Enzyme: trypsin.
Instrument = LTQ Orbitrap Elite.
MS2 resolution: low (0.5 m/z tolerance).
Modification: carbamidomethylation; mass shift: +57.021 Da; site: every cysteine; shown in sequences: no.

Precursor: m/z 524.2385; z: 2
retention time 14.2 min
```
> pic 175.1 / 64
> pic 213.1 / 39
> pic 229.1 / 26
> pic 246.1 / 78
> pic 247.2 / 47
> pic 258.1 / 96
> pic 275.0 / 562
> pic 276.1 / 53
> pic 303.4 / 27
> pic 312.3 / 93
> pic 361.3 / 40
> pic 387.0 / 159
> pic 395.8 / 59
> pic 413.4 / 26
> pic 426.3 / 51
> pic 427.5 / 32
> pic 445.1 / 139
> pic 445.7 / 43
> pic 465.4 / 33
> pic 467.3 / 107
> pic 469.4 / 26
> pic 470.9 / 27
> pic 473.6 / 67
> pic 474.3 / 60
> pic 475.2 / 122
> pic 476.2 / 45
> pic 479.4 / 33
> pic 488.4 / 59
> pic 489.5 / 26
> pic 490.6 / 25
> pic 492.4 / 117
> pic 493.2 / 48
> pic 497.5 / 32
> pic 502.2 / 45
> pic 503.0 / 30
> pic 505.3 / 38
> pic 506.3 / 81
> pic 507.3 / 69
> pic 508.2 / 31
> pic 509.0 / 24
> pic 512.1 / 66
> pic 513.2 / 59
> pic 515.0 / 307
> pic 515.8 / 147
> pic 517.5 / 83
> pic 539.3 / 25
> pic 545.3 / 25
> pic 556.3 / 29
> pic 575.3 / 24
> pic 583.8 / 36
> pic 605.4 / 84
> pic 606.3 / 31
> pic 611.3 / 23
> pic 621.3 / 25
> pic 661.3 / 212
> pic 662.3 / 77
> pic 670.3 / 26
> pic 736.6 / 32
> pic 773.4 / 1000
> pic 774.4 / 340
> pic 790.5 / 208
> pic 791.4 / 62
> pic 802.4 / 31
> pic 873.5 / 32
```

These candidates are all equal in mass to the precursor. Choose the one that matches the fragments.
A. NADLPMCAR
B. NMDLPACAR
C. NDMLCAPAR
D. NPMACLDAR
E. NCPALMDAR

Answer: E
Ion types: b and y; matched: 5 for A, 7 for B, 7 for C, 7 for D and 13 for E.

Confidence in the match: 0.99
Marked peaks: 773.4: y7 | 275.0: b2 | 774.4: y7 M+1 | 515.0: p-H2O++ | 475.2: y4-NH3 | 492.4: y4 | 467.3: y8++ | 258.1: b2-NH3 | 605.4: y5 | 246.1: y2 | 175.1: y1 | 493.2: y4 M+1 | 476.2: y4-NH3 M+1 | 361.3: y3 | 802.4: b7 | 606.3: y5 M+1 | 556.3: b5 | 670.3: b6-NH3 | 229.1: y2-NH3 | 539.3: b5-NH3